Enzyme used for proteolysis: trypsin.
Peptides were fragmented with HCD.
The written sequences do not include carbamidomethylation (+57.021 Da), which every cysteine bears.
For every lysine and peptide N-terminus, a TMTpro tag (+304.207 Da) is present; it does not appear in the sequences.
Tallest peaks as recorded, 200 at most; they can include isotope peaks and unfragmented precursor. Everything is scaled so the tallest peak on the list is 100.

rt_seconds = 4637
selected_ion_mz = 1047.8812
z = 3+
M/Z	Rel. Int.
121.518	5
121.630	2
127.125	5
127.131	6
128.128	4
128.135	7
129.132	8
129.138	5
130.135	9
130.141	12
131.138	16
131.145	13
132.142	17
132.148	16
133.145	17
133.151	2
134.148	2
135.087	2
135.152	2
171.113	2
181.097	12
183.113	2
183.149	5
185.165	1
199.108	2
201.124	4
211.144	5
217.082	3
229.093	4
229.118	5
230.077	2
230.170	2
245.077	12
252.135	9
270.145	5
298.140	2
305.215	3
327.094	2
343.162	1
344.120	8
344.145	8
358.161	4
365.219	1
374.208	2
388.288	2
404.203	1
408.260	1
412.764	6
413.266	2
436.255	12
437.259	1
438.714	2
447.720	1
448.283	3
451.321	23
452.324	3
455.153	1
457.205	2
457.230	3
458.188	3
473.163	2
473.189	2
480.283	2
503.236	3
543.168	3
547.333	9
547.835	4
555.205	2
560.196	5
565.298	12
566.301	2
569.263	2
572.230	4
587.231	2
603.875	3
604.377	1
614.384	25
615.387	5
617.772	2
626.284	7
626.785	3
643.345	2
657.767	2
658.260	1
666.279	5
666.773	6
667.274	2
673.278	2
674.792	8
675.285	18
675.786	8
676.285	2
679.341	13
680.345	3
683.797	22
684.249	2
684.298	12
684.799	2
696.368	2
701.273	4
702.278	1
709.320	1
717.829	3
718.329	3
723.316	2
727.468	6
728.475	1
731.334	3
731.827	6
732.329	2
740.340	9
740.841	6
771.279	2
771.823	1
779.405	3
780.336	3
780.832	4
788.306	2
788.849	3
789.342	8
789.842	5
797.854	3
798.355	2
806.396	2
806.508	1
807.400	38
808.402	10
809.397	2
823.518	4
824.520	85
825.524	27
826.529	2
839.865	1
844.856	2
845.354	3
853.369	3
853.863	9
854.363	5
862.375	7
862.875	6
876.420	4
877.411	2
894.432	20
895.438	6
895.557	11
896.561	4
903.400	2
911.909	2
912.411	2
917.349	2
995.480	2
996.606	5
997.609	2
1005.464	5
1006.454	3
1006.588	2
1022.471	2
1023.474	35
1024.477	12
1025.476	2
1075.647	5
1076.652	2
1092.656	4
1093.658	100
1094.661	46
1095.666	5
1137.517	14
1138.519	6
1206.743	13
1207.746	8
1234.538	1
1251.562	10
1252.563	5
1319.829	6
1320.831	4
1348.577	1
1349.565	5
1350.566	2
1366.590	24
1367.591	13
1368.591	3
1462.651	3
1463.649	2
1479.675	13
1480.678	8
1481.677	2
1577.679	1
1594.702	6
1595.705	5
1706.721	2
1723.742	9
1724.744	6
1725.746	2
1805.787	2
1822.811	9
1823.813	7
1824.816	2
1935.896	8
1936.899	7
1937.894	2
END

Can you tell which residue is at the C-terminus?
Residue: lysine (K).

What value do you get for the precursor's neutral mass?
3140.622 Da. Working: subtract the proton mass 1.00728 from the m/z, then multiply by 3.

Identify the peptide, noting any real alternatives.
MENQSENNDIDEVIIPTAPLYK
Reliability: 99%

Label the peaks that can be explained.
{"1093.658": "y7+", "824.520": "y4+", "1094.661": "y7+ 13C", "807.400": "b4+", "1023.474": "b6+", "825.524": "y4+ 13C", "614.384": "y2+", "1366.590": "b9+", "451.321": "y1+", "894.432": "b5+", "132.142": "tag reporter", "133.145": "tag reporter", "132.148": "tag reporter", "131.138": "tag reporter", "1137.517": "b7+", "1206.743": "y8+", "131.145": "tag reporter", "1367.591": "b9+ 13C", "1479.675": "b10+", "679.341": "b3+", "130.141": "tag reporter", "436.255": "b1+", "245.077": "int DE", "565.298": "b2+", "181.097": "int PT-H2O", "1024.477": "b6+ 13C", "895.557": "y5+", "808.402": "b4+ 13C", "1251.562": "b8+", "130.135": "tag reporter", "1723.742": "b12+", "547.333": "y7++", "252.135": "int PTA-H2O", "1822.811": "b13+", "344.145": "int DID", "344.120": "int NND", "1480.678": "b10+ 13C", "129.132": "tag reporter", "1935.896": "b14+", "1207.746": "y8+ 13C", "128.135": "tag reporter", "1936.899": "b14+ 13C", "1823.813": "b13+ 13C", "895.438": "b5+ 13C", "1724.744": "b12+ 13C", "412.764": "y4++", "1594.702": "b11+", "127.131": "tag reporter", "1138.519": "b7+ 13C", "727.468": "y3+", "1319.829": "y9+", "615.387": "y2+ 13C", "1349.565": "b9-NH3+", "229.118": "int DI", "1075.647": "y7-H2O+", "1005.464": "b6-H2O+", "183.149": "int IP-CO", "129.138": "tag reporter", "1252.563": "b8+ 13C", "211.144": "int IP", "1095.666": "y7+ 13C2", "996.606": "y6+", "127.125": "tag reporter", "270.145": "int PTA", "1595.705": "b11+ 13C", "128.128": "tag reporter", "896.561": "y5+ 13C", "358.161": "int IDE", "229.093": "int NN", "547.835": "y7++ 13C", "201.124": "int DI-CO", "1320.831": "y9+ 13C", "876.420": "b5-H2O+", "448.283": "y5++", "305.215": "tag ion", "1368.591": "b9+ 13C2", "217.082": "int SE", "779.405": "a4+", "1006.454": "b6-NH3+", "1462.651": "b10-NH3+", "458.188": "int NDID", "452.324": "y1+ 13C", "680.345": "b3+ 13C", "603.875": "y8++", "457.230": "int IDEV", "199.108": "int PT", "230.077": "int ND", "566.301": "b2+ 13C", "877.411": "b5-NH3+", "826.529": "y4+ 13C2", "1350.566": "b9-NH3+ 13C", "995.480": "a6+", "997.609": "y6+ 13C", "473.189": "int DIDE", "135.152": "tag reporter", "1076.652": "y7-H2O+ 13C", "171.113": "int PT-CO", "413.266": "y4++ 13C", "1481.677": "b10+ 13C2", "134.148": "tag reporter", "1025.476": "b6+ 13C2", "473.163": "int ENND", "457.205": "int NNDI", "1824.816": "b13+ 13C2", "643.345": "int PTAPLY", "1805.787": "b13-NH3+", "374.208": "int PLY", "1725.746": "b12+ 13C2", "1937.894": "b14+ 13C2", "1463.649": "b10-NH3+ 13C", "480.283": "int PTAPL", "1706.721": "b12-NH3+", "133.151": "tag reporter", "1348.577": "b9-H2O+", "728.475": "y3+ 13C", "1577.679": "b11-NH3+", "604.377": "y8++ 13C", "343.162": "int NDI", "437.259": "b1+ 13C", "806.508": "y4-H2O+", "408.260": "a1+", "1234.538": "b8-NH3+"}

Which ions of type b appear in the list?
b1, b2, b3, b4, b5, b6, b7, b8, b9, b10, b11, b12, b13 and b14.